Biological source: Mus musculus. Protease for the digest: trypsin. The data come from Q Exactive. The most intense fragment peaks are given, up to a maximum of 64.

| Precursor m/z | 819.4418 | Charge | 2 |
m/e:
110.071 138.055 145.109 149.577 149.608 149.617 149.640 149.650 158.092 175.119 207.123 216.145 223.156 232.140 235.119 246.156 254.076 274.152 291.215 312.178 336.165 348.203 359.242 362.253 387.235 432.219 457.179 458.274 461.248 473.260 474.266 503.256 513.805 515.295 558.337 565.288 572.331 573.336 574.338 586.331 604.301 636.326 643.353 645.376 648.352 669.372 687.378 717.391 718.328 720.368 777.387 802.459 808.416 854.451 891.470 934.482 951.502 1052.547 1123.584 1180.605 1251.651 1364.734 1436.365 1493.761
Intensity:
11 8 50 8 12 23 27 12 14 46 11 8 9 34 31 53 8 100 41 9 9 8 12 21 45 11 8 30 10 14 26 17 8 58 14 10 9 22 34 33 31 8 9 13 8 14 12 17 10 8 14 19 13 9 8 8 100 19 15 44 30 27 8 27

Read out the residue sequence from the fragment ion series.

The 2+ precursor ion, m/z 819.4418, has neutral mass 1636.869 Da.

Series: y; read from: C-terminus; start: water plus a proton (19.018):
y1 175.119: +156.101 = R
y2 232.140: +57.021 = G
y4 432.219: +200.079 = a gap consistent with A + E
y5 503.256: +71.037 = A
y6 604.301: +101.045 = T
y7 717.391: +113.090 = L/I
y8 854.451: +137.060 = H
y9 951.502: +97.051 = P
y10 1052.547: +101.045 = T
y11 1123.584: +71.037 = A
y12 1180.605: +57.021 = G
y13 1251.651: +71.046 = A
y14 1364.734: +113.083 = L/I
Subtracting the last y ion from MH+: 273.14 = E with the terminal +144.10

b ladder from the N-terminus, baseline proton = 1.007:
b1 274.152: +273.145 = E with the terminal +144.10
b2 387.235: +113.083 = L/I
b3 458.274: +71.039 = A
b4 515.295: +57.021 = G
b5 586.331: +71.036 = A
b6 687.378: +101.047 = T

Sequence with mass gaps: (+144.10)-ELAGATPHLTA[gap 200.079]GR. Any L could be I.

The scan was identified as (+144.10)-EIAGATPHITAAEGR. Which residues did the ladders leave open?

200.079 = AE (calculated 200.080)
The whole peptide comes to 1636.865 Da, against 1636.869 measured.

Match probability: 0.99
Peak identities: 110.071 is imm(H); 145.109 is tag ion; 158.092 is y1-NH3+; 175.119 is y1+; 207.123 is int. PH-CO; 232.140 is y2+; 235.119 is int. PH; 246.156 is a1+; 274.152 is b1+; 336.165 is int. TPH; 348.203 is int. PHI; 359.242 is a2+; 387.235 is b2+; 432.219 is y4+; 458.274 is b3+; 461.248 is b8++; 503.256 is y5+; 515.295 is b4+; 558.337 is a5+; 586.331 is b5+; 604.301 is y6+; 669.372 is b6-H2O+; 687.378 is b6+; 717.391 is y7+; 854.451 is y8+; 934.482 is y9-NH3+; 951.502 is y9+; 1052.547 is y10+; 1123.584 is y11+; 1180.605 is y12+; 1251.651 is y13+; 1364.734 is y14+